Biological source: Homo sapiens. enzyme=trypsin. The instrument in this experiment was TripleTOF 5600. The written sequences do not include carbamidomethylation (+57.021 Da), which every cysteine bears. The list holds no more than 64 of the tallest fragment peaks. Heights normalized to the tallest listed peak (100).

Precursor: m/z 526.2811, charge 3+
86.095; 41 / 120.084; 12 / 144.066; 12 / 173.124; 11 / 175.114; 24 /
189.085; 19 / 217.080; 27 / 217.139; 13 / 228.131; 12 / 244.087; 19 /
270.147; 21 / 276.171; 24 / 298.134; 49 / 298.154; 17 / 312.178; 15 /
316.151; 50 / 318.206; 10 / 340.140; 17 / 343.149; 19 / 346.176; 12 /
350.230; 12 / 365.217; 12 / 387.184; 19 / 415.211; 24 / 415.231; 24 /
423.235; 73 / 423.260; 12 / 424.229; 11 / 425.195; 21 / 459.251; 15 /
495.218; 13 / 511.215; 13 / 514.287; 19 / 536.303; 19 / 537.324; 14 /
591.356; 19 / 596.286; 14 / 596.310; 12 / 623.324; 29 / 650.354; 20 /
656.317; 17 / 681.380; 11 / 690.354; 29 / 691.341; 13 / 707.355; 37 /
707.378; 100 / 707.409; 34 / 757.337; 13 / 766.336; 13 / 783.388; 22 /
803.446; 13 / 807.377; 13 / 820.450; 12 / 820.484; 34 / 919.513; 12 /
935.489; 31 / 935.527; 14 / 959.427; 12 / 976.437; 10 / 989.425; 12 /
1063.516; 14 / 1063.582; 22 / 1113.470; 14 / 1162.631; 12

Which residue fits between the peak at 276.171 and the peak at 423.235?
Delta = 147.064; match: phenylalanine (F) (residue mass 147.068).

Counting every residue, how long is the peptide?
14 residues.

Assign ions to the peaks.
276.171 = y2, 423.235 = y3, 650.354 = y5, 707.378 = y6, 935.489 = y8, 1162.631 = y10, 217.080 = b2, 316.151 = b3, 415.211 = b4, 514.287 = b5, 690.354 = y6-NH3, 803.446 = y7-NH3, 459.251 = y8-H2O²⁺, 189.085 = a2, 86.095 = imm(L/I)

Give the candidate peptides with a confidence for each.
DTVVVQDLGNIFTR
Chance of being right: 99%
Runners-up: none

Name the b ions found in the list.
b2, b3, b4 and b5.

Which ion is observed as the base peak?
m/z 707.378 corresponds to y6, i.e. the last 6 residues (GNIFTR), charge 1+.

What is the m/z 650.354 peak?
m/z 650.354 is due to y5, that is, the last 5 residues (NIFTR), charge 1+.